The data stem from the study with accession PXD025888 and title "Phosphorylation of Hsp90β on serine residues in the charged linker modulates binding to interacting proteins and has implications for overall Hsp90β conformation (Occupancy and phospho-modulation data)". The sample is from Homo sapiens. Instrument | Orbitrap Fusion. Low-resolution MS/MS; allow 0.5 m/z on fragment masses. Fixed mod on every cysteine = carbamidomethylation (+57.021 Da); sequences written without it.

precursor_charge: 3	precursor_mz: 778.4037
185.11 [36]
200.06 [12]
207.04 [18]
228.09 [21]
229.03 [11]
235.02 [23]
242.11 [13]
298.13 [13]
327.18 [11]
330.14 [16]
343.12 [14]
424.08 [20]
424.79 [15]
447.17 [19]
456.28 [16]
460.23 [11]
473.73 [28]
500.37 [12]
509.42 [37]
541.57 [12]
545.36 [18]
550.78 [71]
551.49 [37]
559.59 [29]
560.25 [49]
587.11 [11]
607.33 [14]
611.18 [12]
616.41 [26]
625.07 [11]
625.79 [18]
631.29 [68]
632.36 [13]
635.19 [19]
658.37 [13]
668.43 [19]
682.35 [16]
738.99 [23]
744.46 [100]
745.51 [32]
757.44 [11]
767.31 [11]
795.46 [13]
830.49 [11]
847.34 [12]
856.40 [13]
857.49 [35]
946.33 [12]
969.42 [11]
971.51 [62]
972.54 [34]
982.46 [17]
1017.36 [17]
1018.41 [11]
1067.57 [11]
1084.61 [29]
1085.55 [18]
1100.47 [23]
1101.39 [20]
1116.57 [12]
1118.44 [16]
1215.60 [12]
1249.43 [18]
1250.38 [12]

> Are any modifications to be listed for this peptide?
Yep: a heavy SILAC label on R21.

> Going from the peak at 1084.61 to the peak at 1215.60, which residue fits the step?
The interval measures 130.99 and matches methionine (M), residue mass 131.04.

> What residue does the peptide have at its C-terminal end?
Arginine, written R.

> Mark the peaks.
y1 +R(+10.01) at 185.11 | y3 +VY at 447.17 | y4 +L at 560.25 | y5 +A at 631.29 | y6 +L at 744.46 | y7 +I at 857.49 | y8 +N at 971.51 | y9 +L at 1084.61 | y10 +M at 1215.60 | y20^2+ at 1116.57 | b6 at 635.19 | b8 +PD at 847.34 | b8^2+ at 424.08 | b9 +V at 946.33 | b9^2+ at 473.73 | b10 +A at 1017.36 | b10^2+ at 509.42 | b11 +T at 1118.44 | b11^2+ at 559.59 | b12 +M at 1249.43 | b12^2+ at 625.07 | b14^2+ +LN at 738.99 | b15^2+ +I at 795.46 | y2-H2O at 330.14 | y9-NH3 at 1067.57 | b3-H2O at 228.09 | b10-H2O^2+ at 500.37 | b11-H2O^2+ at 550.78 | b12-H2O^2+ at 616.41 | y5 isotope at 632.36 | y6 isotope at 745.51 | y8 isotope at 972.54 | b10 isotope at 1018.41 | y9 isotope at 1085.55 | b12 isotope at 1250.38

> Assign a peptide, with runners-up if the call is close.
TSGHDHPDVATMLNILALVYR(+10.01), probability 99%

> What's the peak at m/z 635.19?
m/z 635.19 is labelled b6, which refers to the first 6 residues (TSGHDH), charge 1+.

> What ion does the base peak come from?
m/z 744.46 = y6; the last 6 residues (LALVYR), charge 1+.

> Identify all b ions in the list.
b6, b8, b9, b10, b11, b12, b14 and b15.

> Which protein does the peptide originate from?
Kinesin light chain 1 (KLC1, Q07866), residues 246 to 266 (shared; other genes: 1).